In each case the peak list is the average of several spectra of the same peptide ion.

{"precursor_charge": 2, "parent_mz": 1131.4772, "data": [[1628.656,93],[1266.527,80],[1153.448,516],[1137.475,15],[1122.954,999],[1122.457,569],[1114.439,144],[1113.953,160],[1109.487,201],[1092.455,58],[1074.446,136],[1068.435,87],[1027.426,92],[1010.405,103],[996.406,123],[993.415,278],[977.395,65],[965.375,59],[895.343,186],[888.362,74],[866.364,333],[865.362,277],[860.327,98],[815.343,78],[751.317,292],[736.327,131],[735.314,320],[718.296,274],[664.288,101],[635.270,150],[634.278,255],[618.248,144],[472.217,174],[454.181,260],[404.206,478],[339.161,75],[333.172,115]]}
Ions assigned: 333.172 -> y_3 | 339.161 -> b_3-NH3 | 404.206 -> y_4 | 454.181 -> b_4-NH3 | 634.278 -> b_5 | 635.270 -> b_5 isotope | 664.288 -> y_6 | 718.296 -> b_6-NH3 | 735.314 -> b_6 | 736.327 -> b_6 isotope | 751.317 -> y_7 | 865.362 -> y_8 | 895.343 -> b_7 | 993.415 -> y_9 | 996.406 -> b_8 | 1010.405 -> y_17++ | 1092.455 -> b_9-NH3 | 1109.487 -> b_9 | 1122.457 -> precursor-H2O++ | 1122.954 -> precursor-NH3++ | 1153.448 -> y_10 | 1266.527 -> y_11 | 1628.656 -> y_14
Candidate peptides:
1. QNLDYTC(+57.02)TLC(+57.02)QNSMEAGEK	99%
Modified residues: carbamidomethylation on C7 and carbamidomethylation on C10; Share of listed intensity explained: 78%; Cleavages seen: 12 of 18

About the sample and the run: The sample under study is from Zea mays. Precursor fragmentation: CID.